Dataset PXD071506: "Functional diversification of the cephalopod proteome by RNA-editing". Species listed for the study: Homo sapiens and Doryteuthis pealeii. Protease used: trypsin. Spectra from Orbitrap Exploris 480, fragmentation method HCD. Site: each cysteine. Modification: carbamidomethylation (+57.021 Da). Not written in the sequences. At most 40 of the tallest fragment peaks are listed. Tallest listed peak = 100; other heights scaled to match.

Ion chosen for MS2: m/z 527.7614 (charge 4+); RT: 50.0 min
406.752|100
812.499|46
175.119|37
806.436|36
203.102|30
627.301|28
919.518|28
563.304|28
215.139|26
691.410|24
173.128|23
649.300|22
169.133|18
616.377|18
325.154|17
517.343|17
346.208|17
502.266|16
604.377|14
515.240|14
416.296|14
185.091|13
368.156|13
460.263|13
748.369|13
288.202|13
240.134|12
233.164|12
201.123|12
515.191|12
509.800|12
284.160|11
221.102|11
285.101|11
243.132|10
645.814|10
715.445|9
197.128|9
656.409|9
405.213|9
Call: KFEPM(ox)VAFICNKPAM(ox)HR (90%)
Mods: oxidation on M5 and oxidation on M15; Elemental formula: C93H146N26O24S3; Share of listed intensity explained: 23%; Cleavages seen: 7 of 16; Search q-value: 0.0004; Source protein: Amyloid-beta precursor-like protein (Q06BR2); Location: 29-45; Order not shown by the fragments: K1-E3, A7-I9, C10-K12, P13-H16
Ions assigned:
175.119: y1
325.154: b5++
405.213: b3
502.266: b4
515.240: y8++
563.304: y5-CH4SO
627.301: y5
649.300: b5
748.369: b6